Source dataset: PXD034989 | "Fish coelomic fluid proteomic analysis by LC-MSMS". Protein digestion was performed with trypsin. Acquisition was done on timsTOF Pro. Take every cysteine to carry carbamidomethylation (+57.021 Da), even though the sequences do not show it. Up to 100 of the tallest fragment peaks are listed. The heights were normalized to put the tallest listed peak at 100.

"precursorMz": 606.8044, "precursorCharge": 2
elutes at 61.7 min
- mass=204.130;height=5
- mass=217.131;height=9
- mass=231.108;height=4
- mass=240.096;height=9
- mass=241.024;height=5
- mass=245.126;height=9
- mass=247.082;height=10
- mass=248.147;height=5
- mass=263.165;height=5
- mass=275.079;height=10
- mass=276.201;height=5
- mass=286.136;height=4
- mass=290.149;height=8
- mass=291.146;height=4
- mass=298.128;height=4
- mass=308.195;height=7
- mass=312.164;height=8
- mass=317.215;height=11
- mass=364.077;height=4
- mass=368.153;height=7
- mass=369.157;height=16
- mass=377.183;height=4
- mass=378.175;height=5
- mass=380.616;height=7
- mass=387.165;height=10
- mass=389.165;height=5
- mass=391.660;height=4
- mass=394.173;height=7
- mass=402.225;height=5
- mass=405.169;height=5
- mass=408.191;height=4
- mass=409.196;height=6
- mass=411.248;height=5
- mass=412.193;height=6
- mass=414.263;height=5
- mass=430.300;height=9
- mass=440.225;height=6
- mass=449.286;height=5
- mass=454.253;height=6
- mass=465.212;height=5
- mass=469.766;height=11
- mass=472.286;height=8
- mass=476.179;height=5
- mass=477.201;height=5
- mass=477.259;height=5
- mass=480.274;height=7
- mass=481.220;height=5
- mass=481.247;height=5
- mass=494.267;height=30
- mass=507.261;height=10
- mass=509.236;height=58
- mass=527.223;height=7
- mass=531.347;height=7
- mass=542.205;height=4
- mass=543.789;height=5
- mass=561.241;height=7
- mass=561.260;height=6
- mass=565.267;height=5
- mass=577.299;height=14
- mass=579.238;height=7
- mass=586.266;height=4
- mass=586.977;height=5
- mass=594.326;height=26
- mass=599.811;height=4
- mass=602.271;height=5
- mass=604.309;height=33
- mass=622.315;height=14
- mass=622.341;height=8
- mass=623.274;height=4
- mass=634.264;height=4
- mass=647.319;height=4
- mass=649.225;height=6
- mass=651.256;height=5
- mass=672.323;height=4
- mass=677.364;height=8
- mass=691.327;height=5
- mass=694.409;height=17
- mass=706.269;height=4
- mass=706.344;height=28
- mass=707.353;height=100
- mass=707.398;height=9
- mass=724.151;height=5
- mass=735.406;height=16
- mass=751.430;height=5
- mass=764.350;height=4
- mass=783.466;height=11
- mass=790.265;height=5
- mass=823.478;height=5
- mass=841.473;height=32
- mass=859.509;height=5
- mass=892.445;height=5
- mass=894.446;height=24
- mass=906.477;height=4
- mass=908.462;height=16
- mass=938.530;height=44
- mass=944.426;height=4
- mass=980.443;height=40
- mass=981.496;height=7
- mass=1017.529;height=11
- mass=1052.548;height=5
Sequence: NCPFYTIIGK (confidence 99%)
Modified residues: only the fixed ones
Theoretical neutral mass: 1211.6009 Da
Share of listed intensity explained: 15%
Backbone bonds with an ion: 6 of 9
Measured neutral mass: 1211.594 Da
Fragment assignments:
247.082: a2
275.079: b2
317.215: y3
430.300: y4
469.766: y8^2
531.347: y5
694.409: y6
841.473: y7
938.530: y8